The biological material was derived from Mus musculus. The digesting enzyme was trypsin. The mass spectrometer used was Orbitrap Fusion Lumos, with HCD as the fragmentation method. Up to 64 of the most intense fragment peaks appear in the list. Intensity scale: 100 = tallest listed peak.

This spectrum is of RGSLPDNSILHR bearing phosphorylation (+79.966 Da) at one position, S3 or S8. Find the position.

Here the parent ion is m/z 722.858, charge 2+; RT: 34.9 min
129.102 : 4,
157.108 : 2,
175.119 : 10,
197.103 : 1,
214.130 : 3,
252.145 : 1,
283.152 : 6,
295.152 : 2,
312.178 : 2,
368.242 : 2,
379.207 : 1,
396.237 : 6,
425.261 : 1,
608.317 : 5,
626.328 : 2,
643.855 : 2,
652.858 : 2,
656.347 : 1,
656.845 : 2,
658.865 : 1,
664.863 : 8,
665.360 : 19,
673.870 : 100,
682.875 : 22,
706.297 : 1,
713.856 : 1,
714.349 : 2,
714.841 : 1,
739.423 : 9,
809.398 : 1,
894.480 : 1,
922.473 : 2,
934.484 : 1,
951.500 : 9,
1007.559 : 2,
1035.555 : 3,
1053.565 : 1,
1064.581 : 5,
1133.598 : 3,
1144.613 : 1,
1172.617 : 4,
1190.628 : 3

Placement on S3 fits y6 at 739.423, y8 at 951.500 and y9 at 1064.581; placement on S8 does not. site: S3 | peptide: RGS(ph)LPDNSILHR.

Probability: 99%
Peak annotations: parent-H3PO4^2+ 673.87; y1 175.12; y6 739.42; y8 951.50; b3-H3PO4 283.15; b4-H3PO4 396.24; b6-H3PO4 608.32; y9 1064.58; b11-H3PO4 1172.62; y11-H3PO4 1190.63; y10-H3PO4 1133.60; b2 214.13; b10-H3PO4 1035.56; parent-NH3^2+ 714.35; y1-H2O 157.11; y2 312.18; b9-H3PO4 922.47; y2-NH3 295.15; b6 706.30; parent-H2O^2+ 713.86; y3 425.26; b2-NH3 197.10; b8-H3PO4 809.40; y8-NH3 934.48